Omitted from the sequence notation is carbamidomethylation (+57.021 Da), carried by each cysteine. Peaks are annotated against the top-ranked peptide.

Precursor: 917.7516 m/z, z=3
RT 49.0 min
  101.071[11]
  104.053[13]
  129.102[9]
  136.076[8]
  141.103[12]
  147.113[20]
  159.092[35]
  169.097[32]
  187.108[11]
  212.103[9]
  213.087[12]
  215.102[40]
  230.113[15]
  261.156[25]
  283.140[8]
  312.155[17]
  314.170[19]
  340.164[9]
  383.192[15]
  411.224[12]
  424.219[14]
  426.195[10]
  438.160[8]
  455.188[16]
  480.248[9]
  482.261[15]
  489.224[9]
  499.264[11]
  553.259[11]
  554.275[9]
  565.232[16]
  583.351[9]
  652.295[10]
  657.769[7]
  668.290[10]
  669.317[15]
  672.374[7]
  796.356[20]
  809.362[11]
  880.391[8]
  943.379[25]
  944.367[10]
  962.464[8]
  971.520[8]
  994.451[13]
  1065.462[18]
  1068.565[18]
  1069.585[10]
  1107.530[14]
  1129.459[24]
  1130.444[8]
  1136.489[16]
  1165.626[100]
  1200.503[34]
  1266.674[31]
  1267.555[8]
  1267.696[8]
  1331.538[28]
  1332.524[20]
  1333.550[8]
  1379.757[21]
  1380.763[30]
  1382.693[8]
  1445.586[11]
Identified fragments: {"y1 +K": 147.113, "y2 +N": 261.156, "y3 +Y": 424.219, "y4 +E": 553.259, "y5 +D": 668.290, "y6 +Q": 796.356, "y7 +M[Oxidation]": 943.379, "y8 +W": 1129.459, "y8++": 565.232, "y9 +A": 1200.503, "y10 +M": 1331.538, "b2 +VD": 215.102, "b3 +V": 314.170, "b4 +P": 411.224, "b5 +A": 482.261, "y1-H2O": 129.102, "y8-CH4SO": 1065.462, "y10-NH3++": 657.769, "a2": 187.108, "int. DVP": 312.155, "int. DVPA": 383.192, "int. PAPDV": 480.248, "imm Q": 101.071, "imm M": 104.053, "imm Y": 136.076, "imm W": 159.092}
ID: VDVPAPDVNTNGQIMAWM[Oxidation]QDEYNK (almost certain, 99%)
Modifications: oxidation on M18 | Chemical formula: C118H179N31O41S2 | Precursor mass error: +0.5 ppm | Cleavages seen: 14 of 23 | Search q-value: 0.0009 | Residues the ladder does not order: V1-D2, P6-I14

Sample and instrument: Peptides were generated by digestion with trypsin. Instrument: Q Exactive HF, HCD.